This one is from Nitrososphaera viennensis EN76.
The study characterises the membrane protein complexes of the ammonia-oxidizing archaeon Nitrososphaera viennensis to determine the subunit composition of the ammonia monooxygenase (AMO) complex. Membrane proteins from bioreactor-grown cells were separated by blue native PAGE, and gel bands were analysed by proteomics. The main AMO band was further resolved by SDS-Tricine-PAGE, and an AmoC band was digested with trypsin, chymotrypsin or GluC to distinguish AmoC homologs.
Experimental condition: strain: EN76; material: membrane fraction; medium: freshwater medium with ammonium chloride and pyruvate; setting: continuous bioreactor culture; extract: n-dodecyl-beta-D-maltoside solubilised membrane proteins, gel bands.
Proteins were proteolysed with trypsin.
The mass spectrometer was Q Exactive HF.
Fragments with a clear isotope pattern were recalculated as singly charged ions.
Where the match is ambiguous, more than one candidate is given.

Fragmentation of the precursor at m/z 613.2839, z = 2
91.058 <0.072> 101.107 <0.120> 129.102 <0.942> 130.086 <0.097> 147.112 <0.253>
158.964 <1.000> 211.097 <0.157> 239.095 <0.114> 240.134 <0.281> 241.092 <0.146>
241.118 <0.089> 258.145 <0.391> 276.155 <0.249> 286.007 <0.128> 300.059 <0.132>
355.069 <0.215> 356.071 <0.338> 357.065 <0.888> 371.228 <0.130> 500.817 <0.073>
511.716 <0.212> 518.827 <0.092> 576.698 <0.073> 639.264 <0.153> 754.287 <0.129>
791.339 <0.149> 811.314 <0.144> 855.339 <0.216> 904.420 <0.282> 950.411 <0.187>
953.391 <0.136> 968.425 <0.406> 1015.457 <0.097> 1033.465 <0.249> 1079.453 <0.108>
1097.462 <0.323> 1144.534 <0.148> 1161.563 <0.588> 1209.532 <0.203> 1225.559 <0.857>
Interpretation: KELTDTM[Oxidation]DEK
Match confidence: almost certain
Modifications: oxidation on M7
Chemical formula: C49H84N12O22S
Share of listed intensity explained: 54%
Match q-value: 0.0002
Protein match: succinate dehydrogenase (sdhA, A0A060HMQ1)
Position in protein: 447-456
Taxon: Nitrososphaera viennensis
Order taken from the database: T6-D8
Labelled peaks:
- y1, 147.11
- y2, 276.16
- y5, 639.26
- y6, 754.29
- y7, 855.34
- y8, 968.43
- y9, 1097.46
- b2, 258.15
- b3, 371.23
- b8, 950.41
- b9, 1079.45
- y1-18, 129.10
- y1-17, 130.09
- y7-64, 791.34
- y8-64, 904.42
- y9-64, 1033.47
- b2-18, 240.13
- b2-17, 241.12
- b9-64, 1015.46
- a1, 101.11
- p, 1225.56